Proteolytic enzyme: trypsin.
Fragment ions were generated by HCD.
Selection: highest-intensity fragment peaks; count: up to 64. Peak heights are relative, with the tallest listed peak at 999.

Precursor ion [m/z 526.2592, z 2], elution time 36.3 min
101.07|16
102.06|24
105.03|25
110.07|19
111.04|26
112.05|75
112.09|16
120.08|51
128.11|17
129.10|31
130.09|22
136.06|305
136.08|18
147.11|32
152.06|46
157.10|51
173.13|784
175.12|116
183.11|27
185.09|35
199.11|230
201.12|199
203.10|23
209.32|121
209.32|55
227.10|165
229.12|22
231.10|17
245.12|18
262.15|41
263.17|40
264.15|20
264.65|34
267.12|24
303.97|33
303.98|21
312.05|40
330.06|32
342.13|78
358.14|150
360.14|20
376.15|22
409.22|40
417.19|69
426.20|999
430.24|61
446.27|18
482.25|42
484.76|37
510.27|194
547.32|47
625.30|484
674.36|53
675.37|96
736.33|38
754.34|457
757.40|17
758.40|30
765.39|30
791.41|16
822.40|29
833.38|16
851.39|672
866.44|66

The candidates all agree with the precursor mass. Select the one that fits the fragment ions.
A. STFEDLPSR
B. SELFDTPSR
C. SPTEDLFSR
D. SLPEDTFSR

Candidate D.

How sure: almost certain
Peaks accounted for:
- 102.06: E immonium
- 112.09: R-NH3 immonium
- 120.08: F immonium
- 173.13: a2
- 175.12: y1
- 183.11: b2-H2O
- 199.11: int(PE-CO)
- 201.12: b2
- 227.10: int(PE)
- 245.12: y2-NH3
- 262.15: y2
- 342.13: int(PED)
- 409.22: y3
- 417.19: y7-H2O^2
- 426.20: y7^2
- 510.27: y4
- 625.30: y5
- 736.33: y6-H2O
- 754.34: y6
- 833.38: y7-H2O
- 851.39: y7